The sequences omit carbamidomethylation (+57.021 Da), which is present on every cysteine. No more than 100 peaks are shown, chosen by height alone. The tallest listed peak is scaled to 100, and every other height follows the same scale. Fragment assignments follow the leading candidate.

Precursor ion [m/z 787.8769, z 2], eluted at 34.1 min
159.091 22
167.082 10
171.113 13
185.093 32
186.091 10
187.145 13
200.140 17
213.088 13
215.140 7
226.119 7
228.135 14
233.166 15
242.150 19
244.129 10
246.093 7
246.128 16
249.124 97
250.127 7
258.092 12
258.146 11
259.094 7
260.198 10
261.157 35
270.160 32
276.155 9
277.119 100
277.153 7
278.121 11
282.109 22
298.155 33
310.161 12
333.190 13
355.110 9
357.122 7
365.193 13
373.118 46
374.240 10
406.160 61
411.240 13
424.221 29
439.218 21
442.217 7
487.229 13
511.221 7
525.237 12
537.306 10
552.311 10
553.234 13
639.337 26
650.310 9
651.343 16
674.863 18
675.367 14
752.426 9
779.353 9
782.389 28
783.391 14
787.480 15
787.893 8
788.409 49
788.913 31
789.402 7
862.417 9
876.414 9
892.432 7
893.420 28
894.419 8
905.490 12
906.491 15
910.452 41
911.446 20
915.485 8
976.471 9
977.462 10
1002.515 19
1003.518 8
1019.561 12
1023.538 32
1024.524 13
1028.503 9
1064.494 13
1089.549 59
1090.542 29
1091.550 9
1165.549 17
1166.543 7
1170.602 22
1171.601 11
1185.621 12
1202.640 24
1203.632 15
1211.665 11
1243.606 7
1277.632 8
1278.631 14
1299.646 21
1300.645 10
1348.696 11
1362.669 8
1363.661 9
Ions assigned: a2+ = 185.09, b2+ = 213.09, y2-H2O+ = 258.15, y2+ = 276.16, b3-H2O+ = 355.11, b3+ = 373.12, y3+ = 439.22, y4+ = 552.31, y5+ = 639.34, y6+ = 752.43, prec-NH3++ = 779.35, y7+ = 915.49, y8+ = 1002.52, y8+ isotope = 1003.52, y9+ = 1089.55, y10-NH3+ = 1185.62, y10+ = 1202.64, y11+ = 1362.67, y11+ isotope = 1363.66
Sequence: DPCLSSYISLYEK - 0.99
Modified residues: only the fixed ones
Chemical formula: C70H107N15O24S
Calculated mass: 1573.7334 Da
Precursor mass error: +3.7 ppm
Share of listed intensity explained: 19%
Bond coverage: 10 of 12
Measured neutral mass: 1573.739 Da
Order taken from the database: D1-P2, E12-K13

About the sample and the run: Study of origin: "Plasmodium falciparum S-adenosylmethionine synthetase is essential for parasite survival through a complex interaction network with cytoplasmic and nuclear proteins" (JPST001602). Sample conditions: organism: Plasmodium falciparum; strain: NF54; extract: streptavidin pull-down of biotinylated proteins; method: nanoLC-MS/MS Orbitrap Exploris 480 DDA positive mode. The digestion used trypsin. Fragmentation was done with HCD.